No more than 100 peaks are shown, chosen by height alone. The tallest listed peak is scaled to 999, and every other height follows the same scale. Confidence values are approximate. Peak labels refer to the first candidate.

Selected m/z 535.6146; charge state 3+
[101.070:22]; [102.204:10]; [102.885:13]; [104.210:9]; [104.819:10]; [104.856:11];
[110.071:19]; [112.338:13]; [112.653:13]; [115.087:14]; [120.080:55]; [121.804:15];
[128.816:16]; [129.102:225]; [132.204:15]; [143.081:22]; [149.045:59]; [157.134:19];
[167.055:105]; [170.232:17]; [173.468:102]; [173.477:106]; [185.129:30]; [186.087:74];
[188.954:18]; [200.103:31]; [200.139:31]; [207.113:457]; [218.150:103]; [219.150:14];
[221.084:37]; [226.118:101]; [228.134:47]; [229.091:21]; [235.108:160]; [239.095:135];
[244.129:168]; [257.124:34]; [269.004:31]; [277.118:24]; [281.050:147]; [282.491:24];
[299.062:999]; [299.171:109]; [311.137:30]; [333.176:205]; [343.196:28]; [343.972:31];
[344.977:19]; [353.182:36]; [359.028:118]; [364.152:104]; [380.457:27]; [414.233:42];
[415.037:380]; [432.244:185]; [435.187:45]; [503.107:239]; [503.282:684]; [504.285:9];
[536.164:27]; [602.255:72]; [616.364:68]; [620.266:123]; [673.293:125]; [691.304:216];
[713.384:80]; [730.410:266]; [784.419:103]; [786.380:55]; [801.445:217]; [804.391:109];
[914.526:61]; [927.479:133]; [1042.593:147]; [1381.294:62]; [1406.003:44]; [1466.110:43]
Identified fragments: 218.15 -> y2, 333.18 -> y3, 432.24 -> y4, 503.28 -> y5, 616.36 -> y6, 730.41 -> y7, 801.45 -> y8, 914.53 -> y9, 1042.59 -> y11, 235.11 -> b2, 364.15 -> b3, 435.19 -> b4, 620.27 -> b6, 691.30 -> b7, 804.39 -> b8, 200.14 -> y2-H2O, 414.23 -> y4-H2O, 713.38 -> y7-NH3, 784.42 -> y8-NH3, 602.26 -> b6-H2O, 673.29 -> b7-H2O, 786.38 -> b8-H2O, 207.11 -> a2, 157.13 -> internal-AL-CO, 185.13 -> internal-AL, 186.09 -> internal-QG, 200.10 -> internal-AQ, 228.13 -> internal-NI, 244.13 -> internal-DK, 257.12 -> internal-AQG, 277.12 -> internal-FE, 299.17 -> internal-LAN, 343.20 -> internal-VDK, 101.07 -> imm(Q), 120.08 -> imm(F), 219.15 -> y2 iso1, 504.29 -> y5 iso1
Putative peptide: SFEAQGALANIAVDKA
Est. probability: 0.99
PTMs: none
Formula: C70H113N19O24
Calculated monoisotopic mass: 1603.8206 Da
Mass error: +0.9 ppm
Bonds covered: 13 of 15
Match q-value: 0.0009

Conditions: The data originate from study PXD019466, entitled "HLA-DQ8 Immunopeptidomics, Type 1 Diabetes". organism=Homo sapiens. Recorded for this sample: material: B lymphoblastoid cells (EBV-transformed), HLA-DQ8 immunopurified peptides; extract: anti-HLA-DQ immunoaffinity, acid elution. Protease treatment was omitted before the peptides were measured. Measurements were performed with Orbitrap Fusion as the instrument.